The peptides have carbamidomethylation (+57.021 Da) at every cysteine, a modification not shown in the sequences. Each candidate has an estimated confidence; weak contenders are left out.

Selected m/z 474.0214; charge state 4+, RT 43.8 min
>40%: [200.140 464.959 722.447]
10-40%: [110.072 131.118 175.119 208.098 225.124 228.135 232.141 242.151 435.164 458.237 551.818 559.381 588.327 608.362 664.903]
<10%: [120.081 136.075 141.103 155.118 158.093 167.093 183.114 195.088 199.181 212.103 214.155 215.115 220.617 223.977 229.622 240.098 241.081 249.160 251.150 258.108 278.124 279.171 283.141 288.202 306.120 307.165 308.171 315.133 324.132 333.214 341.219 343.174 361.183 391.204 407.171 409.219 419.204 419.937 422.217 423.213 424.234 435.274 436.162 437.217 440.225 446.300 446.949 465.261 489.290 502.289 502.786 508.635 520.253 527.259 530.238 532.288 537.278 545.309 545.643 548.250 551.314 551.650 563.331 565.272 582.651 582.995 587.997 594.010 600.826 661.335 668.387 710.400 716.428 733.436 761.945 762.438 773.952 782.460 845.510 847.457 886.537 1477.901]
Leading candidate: LQEGHLLVRHFQFLR, probability 99%
Modifications: none | Formula: C88H137N27O20 | Intensity explained: 32% | Order taken from the database: L1-Q2
Marked peaks: 242.151: b2, 608.362: y9^2+, 225.124: b2-17, 664.903: y10^2+, 175.119: y1, 110.072: imm(H), 551.818: y8^2+, 565.272: b5, 435.274: y3, 324.132: internal-EGH, 551.650: y13^3+ M+1, 306.120: internal-EGH-18, 551.314: y13^3+, 563.331: y4, 847.457: y6, 710.400: y5, 548.250: b5-17, 761.945: y12^2+, 120.081: imm(F), 308.171: internal-GHL, 437.217: internal-EGHL, 489.290: y11^3+, 733.436: y11^2+, 288.202: y2, 158.093: y1-17, 502.786: y7^2+ M+1, 537.278: a5, 502.289: y7^2+, 424.234: y6^2+, 283.141: b5^2+, 214.155: a2, 315.133: internal-QEG, 661.335: b6-17

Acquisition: Sample species: Homo sapiens. Peptides were produced with trypsin as the protease. Fragmentation: HCD.